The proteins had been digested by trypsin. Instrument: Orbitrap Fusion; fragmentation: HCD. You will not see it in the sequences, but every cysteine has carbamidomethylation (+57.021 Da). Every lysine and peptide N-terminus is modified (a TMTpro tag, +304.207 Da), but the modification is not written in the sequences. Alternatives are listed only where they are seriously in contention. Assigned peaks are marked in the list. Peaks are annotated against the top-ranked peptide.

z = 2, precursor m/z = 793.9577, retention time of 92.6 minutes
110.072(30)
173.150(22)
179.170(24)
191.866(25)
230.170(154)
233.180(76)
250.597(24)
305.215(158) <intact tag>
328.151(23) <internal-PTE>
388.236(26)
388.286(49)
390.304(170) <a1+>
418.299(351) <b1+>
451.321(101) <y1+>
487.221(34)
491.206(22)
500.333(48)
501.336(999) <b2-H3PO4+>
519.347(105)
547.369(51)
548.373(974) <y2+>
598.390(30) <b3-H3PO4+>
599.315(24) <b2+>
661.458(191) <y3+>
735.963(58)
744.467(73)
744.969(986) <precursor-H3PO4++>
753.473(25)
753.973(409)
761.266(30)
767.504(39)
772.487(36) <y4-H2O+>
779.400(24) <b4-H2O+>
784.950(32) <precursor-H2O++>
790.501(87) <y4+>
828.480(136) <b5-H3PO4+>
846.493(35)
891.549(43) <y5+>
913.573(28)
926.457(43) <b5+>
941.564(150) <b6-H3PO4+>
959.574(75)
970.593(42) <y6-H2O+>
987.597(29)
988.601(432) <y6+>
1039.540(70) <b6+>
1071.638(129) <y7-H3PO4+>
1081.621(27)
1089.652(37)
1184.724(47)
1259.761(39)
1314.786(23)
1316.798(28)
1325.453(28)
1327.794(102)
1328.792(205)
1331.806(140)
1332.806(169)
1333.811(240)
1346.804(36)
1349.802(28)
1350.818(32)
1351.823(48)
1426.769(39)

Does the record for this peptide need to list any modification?
Yes, as follows: phosphorylation on T2.

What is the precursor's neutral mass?
1585.901 Da, the result of (m/z minus 1.00728) times 2.

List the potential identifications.
IT(ph)PTELPK
Posterior probability: 99%